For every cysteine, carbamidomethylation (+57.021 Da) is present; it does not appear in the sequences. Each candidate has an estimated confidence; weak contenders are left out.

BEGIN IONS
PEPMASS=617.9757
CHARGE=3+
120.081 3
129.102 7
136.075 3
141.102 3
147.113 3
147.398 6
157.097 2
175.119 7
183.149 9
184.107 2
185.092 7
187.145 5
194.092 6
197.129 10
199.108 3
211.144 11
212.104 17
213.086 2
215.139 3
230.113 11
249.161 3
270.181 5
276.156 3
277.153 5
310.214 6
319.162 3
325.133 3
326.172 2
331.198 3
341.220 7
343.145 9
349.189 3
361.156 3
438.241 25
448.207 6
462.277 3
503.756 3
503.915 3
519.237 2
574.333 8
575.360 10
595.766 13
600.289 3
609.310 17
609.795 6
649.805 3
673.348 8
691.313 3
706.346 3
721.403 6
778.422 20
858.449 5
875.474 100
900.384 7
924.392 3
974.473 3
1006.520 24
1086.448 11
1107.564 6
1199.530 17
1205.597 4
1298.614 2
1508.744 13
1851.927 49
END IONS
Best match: ITEPLVLGEGPHW(diox)DEK
Estimated probability: 0.35
Close rivals: nothing close
Observed mass: 1850.905 Da
Annotated peaks: 147.113 [y1] | 276.156 [y2] | 900.384 [y7] | 1086.448 [y9] | 1199.530 [y10] | 1298.614 [y11] | 649.805 [y11++] | 706.346 [y12++] | 1508.744 [y13] | 215.139 [b2] | 129.102 [y1-H2O] | 197.129 [b2-H2O] | 326.172 [b3-H2O] | 187.145 [a2]

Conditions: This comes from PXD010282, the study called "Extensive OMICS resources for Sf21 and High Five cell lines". Organisms in this study: Spodoptera frugiperda and Trichoplusia ni. Conditions of this sample: strain: High Five; material: cells; extract: tryptic peptides, high pH reversed-phase prefractionated; method: MaxQuant Andromeda peak list, HCD FTMS. Proteolysis was carried out with trypsin. Fragment peaks have been charge-reduced to 1+ wherever their charge could be determined.